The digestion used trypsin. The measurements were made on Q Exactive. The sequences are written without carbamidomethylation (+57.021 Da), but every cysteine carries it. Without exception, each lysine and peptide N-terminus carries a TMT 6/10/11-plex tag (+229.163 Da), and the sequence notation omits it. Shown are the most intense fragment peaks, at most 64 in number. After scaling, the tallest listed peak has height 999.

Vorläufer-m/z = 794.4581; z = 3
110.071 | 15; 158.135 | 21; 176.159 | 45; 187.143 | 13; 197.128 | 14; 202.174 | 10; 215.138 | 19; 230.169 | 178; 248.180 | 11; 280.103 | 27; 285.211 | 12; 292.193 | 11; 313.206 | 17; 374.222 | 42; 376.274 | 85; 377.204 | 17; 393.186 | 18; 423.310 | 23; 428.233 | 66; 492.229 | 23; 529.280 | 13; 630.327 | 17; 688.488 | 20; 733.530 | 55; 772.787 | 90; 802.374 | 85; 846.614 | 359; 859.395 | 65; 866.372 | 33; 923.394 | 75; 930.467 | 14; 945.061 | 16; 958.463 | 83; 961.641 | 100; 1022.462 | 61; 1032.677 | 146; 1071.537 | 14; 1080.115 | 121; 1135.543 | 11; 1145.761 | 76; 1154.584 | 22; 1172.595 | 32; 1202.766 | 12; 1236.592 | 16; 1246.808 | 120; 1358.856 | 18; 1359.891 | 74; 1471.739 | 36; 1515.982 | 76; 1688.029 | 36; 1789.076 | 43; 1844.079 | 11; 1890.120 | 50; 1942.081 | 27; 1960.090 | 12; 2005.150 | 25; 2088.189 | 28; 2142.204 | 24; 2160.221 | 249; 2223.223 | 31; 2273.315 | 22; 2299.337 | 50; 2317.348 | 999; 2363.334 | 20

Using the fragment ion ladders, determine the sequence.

The precursor sits at m/z 794.4581 with charge 3+, so the neutral mass is 2380.352 Da.

Stepping through the y ions from the C-terminus, beginning from water plus a proton (19.018):
y1 376.274: +357.256 = K(+229.16)
y2 733.530: +357.256 = K(+229.16)
y3 846.614: +113.084 = L/I
y4 961.641: +115.027 = D
y5 1032.677: +71.036 = A
y6 1145.761: +113.084 = L/I
y7 1246.808: +101.047 = T
y8 1359.891: +113.083 = L/I
y? 1515.982: +156.091 = tentatively R, or G + V, order unknown
y? 1688.029: +172.047 = tentatively D + G, order unknown
y? 1789.076: +101.047 = T
y? 1890.120: +101.044 = T
y? 2005.150: +115.030 = D
Delta mass, final y ion to intact peptide (MH+): 376.21 = M(+15.99) with the terminal +229.16

From a start of one proton (1.007), the b ions read from the N-terminal end:
b1 377.204: +376.197 = M(+15.99) with the terminal +229.16
b2 492.229: +115.025 = D
b? 866.372: +374.143 = a gap, not read here
b? 923.394: +57.022 = G
b? 1022.462: +99.068 = V
b? 1135.543: +113.081 = L/I
b? 1236.592: +101.049 = T

What the steps support is M(ox)DTT[172.047 Da]GVLTLADLKK; they leave the rest open. Mass does not tell L from I, so L stands for either.

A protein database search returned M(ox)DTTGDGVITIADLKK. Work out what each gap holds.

Gap 172.047 -> GD (172.048)
The whole peptide comes to 2380.349 Da, against 2380.352 measured.

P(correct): 0.99
Explained peaks: 846.614 -> y3; 230.169 -> whole tag; 1032.677 -> y5; 1246.808 -> y7; 961.641 -> y4; 376.274 -> y1; 802.374 -> b6-CH4SO; 958.463 -> b8-CH4SO; 1145.761 -> y6; 1515.982 -> y10; 923.394 -> b7; 1359.891 -> y8; 428.233 -> b2-CH4SO; 859.395 -> b7-CH4SO; 1022.462 -> b8; 733.530 -> y2; 1890.120 -> y14; 1789.076 -> y13; 1471.739 -> b13-CH4SO; 1688.029 -> y12; 866.372 -> b6; 1172.595 -> b10-CH4SO; 1942.081 -> b15-CH4SO; 2005.150 -> y15; 492.229 -> b2; 377.204 -> b1; 630.327 -> b4-CH4SO; 1236.592 -> b10; 529.280 -> b3-CH4SO; 1135.543 -> b9